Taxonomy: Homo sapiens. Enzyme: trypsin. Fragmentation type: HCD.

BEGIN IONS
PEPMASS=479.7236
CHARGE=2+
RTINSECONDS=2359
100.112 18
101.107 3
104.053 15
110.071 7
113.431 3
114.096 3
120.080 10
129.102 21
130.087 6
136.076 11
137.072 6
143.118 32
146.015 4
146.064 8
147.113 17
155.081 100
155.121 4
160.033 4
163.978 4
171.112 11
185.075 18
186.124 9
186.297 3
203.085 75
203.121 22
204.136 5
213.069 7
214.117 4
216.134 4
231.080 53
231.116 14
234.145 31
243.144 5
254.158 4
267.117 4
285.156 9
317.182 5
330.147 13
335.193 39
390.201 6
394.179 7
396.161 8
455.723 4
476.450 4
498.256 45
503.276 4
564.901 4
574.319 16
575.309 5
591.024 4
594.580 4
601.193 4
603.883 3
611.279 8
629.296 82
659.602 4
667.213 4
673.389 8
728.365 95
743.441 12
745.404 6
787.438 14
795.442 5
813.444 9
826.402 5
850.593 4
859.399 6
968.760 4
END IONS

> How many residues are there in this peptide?
8 residues.

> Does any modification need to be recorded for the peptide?
Yes. On the peptide: acetylation on the N-terminus.

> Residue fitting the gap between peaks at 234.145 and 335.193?
Subtraction gives 101.048, which matches the residue mass of threonine (T) (101.048).

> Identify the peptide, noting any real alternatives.
[Acetyl]-GMVMYTSK
Assignment confidence: confident

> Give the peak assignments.
y1 147.11; y2 234.15; y3 335.19; y4 498.26; y5 629.30; y6 728.37; y7 859.40; b2 231.08; b3 330.15; y1-H2O 129.10; y1-NH3 130.09; y2-H2O 216.13; y3-H2O 317.18; y5-H2O 611.28; b2-H2O 213.07; a2 203.09; internal-MV-CO 203.12; internal-MV 231.12; internal-VMY 394.18; internal-MYT 396.16; imm K 101.11; imm M 104.05; imm Y 136.08

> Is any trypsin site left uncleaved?
None were missed.